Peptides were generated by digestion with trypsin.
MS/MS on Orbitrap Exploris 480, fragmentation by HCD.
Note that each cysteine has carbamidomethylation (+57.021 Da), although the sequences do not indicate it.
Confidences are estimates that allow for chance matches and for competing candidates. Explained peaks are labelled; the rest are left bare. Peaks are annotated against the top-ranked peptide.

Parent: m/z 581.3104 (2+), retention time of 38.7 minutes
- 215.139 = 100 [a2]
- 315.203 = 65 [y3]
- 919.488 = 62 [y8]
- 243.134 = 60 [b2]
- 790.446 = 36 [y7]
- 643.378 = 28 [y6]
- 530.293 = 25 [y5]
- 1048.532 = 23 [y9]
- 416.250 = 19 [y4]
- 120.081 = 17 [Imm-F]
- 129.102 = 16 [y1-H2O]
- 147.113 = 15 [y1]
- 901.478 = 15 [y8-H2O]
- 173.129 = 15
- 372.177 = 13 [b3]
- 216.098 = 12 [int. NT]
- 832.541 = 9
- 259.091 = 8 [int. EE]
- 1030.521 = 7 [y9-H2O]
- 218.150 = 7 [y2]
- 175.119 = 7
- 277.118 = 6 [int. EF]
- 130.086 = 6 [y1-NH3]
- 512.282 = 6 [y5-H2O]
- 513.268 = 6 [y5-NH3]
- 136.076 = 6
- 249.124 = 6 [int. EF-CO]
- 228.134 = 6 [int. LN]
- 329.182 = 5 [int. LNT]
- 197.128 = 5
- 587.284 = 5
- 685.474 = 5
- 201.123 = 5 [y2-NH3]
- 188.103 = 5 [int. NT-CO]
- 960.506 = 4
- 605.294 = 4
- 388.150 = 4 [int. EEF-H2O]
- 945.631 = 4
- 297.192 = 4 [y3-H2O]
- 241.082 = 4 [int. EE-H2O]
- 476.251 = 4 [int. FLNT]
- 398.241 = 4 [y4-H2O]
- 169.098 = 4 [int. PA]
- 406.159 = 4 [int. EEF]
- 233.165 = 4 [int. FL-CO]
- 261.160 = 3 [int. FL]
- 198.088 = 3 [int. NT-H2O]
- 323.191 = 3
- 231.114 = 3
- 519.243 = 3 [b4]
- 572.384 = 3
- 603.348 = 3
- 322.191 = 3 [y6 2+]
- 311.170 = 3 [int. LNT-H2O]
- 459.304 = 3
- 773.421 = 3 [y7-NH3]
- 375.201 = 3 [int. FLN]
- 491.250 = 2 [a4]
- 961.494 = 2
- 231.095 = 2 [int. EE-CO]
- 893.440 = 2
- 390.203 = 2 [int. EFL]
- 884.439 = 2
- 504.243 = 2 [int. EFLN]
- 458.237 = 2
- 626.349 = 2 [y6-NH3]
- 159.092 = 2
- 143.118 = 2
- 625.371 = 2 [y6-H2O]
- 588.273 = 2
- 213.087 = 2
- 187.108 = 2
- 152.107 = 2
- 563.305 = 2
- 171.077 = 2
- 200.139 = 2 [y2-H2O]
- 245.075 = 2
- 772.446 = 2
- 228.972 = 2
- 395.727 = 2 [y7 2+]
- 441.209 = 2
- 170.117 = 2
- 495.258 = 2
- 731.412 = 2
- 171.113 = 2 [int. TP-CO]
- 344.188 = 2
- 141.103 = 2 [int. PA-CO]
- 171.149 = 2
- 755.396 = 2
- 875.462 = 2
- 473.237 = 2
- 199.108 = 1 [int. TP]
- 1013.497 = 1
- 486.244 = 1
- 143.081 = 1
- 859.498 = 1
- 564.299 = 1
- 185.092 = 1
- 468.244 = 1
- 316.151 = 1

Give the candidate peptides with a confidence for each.
LEEFLNTPAK
P(correct): 0.99

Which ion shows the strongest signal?
m/z 215.139: a2, the first 2 residues (LE), charge 1+, minus CO.

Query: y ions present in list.
y1, y2, y3, y4, y5, y6, y7, y8 and y9.